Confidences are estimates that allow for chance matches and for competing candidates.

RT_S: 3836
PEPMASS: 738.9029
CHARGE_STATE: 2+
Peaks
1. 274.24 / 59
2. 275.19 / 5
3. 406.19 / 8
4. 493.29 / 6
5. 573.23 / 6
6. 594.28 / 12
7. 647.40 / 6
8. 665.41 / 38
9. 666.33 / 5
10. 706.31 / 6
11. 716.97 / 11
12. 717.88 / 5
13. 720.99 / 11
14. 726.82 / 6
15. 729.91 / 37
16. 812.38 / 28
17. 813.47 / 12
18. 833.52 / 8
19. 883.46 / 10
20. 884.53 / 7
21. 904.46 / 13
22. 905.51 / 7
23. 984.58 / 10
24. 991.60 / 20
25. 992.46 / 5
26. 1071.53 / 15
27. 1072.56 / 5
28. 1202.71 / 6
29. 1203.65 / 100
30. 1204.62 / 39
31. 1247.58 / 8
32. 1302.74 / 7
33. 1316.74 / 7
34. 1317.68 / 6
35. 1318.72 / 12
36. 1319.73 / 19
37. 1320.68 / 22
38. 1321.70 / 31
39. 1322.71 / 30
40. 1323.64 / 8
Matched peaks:
| m/z | ion |
|---|---|
| 274.24 | y2 +VR |
| 573.23 | y5 +SPN[+0.9840] |
| 812.38 | y8 +PAA |
| 883.46 | y9 +A |
| 984.58 | y10 +T |
| 1071.53 | y11 +S |
| 406.19 | b1 +[+304.2071]-T |
| 493.29 | b2 +S |
| 594.28 | b3 +T |
| 665.41 | b4 +A |
| 833.52 | b6 +PA |
| 904.46 | b7 +A |
| 991.60 | b8 +S |
| 1203.65 | b10 +PN[+0.9840] |
| 1302.74 | b11 +V |
| 647.40 | b4-H2O |
| 729.91 | prec-H2O++ |
| 666.33 | b4 iso1 |
| 813.47 | y8 iso1 |
| 884.53 | y9 iso1 |
| 905.51 | b7 iso1 |
| 992.46 | b8 iso1 |
| 1072.56 | y11 iso1 |
| 1204.62 | b10 iso1 |
Matches: {"[+304.2071]-TSTAPAASPN[+0.9840]VR": "very strong"}
PTMs: a TMTpro tag on the N-terminus and deamidation on N10
Molecular formula: C56[13C]7H106N16[15N]2O22
Calculated mass: 1475.7905 Da
Matched intensity: 71%
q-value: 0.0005
Protein's organism: Homo sapiens
Order not shown by the fragments: P5-A6, P9-N10

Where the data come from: This one is from Homo sapiens. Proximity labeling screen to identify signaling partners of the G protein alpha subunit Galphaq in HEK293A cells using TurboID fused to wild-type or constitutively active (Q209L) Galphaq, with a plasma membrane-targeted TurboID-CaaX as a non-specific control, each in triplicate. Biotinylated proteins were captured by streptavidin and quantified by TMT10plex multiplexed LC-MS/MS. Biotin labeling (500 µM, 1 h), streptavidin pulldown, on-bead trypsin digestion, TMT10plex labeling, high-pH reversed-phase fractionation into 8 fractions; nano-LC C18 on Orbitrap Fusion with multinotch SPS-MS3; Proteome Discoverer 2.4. Sample details: strain: HEK293A; material: cells; extract: streptavidin pulldown of biotinylated proteins; multiplexed conditions: Galphaq(Q209L)-TurboID, Galphaq(wild type)-TurboID, TurboID-CaaX control. The proteins underwent trypsin digestion. Instrument: Orbitrap Fusion (fragmentation by CID). Low-resolution MS/MS; allow 0.5 m/z on fragment masses.